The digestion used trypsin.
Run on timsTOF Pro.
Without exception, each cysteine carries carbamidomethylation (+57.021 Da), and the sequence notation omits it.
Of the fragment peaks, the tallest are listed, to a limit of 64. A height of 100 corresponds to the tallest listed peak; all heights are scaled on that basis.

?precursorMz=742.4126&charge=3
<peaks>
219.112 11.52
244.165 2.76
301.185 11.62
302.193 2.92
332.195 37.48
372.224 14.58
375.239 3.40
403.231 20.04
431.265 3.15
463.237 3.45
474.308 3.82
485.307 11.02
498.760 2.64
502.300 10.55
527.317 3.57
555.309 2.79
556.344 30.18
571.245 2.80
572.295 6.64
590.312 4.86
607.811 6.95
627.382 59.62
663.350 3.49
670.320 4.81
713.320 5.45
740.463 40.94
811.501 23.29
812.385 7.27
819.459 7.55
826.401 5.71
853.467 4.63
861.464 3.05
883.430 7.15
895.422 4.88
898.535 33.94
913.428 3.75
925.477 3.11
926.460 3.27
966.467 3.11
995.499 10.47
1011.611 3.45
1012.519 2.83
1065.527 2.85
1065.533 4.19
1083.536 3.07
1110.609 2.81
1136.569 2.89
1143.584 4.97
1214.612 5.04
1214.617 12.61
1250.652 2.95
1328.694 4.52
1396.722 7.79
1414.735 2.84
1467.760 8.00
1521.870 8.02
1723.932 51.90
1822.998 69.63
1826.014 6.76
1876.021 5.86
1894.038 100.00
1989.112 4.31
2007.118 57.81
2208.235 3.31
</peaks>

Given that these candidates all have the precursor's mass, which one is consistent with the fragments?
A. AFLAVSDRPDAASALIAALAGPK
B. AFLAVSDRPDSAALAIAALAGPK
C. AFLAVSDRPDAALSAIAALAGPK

Candidate C: AFLAVSDRPDAALSAIAALAGPK. Match counts for b and y ions: 21 for A, 18 for B and 24 for C.

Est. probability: 99%
Fragment assignments: 219.112 b2+; 244.165 y2+; 301.185 y3+; 332.195 b3+; 372.224 y4+; 375.239 a4+; 403.231 b4+; 431.265 internal FLAV; 474.308 a5+; 485.307 y5+; 502.300 b5+; 556.344 y6+; 572.295 b11++; 607.811 b12++; 627.382 y7+; 740.463 y8+; 811.501 y9+; 853.467 y18-H2O++; 898.535 y10+; 1011.611 y11+; 1143.584 b11+; 1214.617 b12+; 1396.722 b14-H2O+; 1414.735 b14+; 1467.760 b15-H2O+; 1521.870 y16+; 1723.932 y18+; 1822.998 y19+; 1876.021 y20-H2O+; 1894.038 y20+; 1989.112 y21-H2O+; 2007.118 y21+